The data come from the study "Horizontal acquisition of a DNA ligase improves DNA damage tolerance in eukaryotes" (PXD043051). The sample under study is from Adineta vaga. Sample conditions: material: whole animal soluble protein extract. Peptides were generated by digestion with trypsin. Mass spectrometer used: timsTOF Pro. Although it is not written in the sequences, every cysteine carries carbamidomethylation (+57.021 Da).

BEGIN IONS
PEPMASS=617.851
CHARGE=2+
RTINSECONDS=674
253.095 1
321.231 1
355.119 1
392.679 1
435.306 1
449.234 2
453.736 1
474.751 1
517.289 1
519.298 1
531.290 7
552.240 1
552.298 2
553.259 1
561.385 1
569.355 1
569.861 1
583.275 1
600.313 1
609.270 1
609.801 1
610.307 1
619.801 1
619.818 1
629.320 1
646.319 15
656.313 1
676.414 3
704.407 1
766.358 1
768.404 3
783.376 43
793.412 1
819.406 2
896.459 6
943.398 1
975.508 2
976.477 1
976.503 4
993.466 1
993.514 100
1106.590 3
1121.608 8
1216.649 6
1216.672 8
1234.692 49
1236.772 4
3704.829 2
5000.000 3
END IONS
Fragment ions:
993.514,y8+
1234.692,precursor+
783.376,y6+
646.319,y5+
1121.608,y9+
531.290,y4+
896.459,y7+
676.414,a6+
975.508,y8-H2O+
552.298,y9-H2O++
704.407,b6+
253.095,int. HD
321.231,b3-H2O+
Best match: LKPIHDENIR
Probability: 99%
Modifications: none
Molecular formula: C54H91N17O16
Matched intensity: 78%
Order not shown by the fragments: E7-R10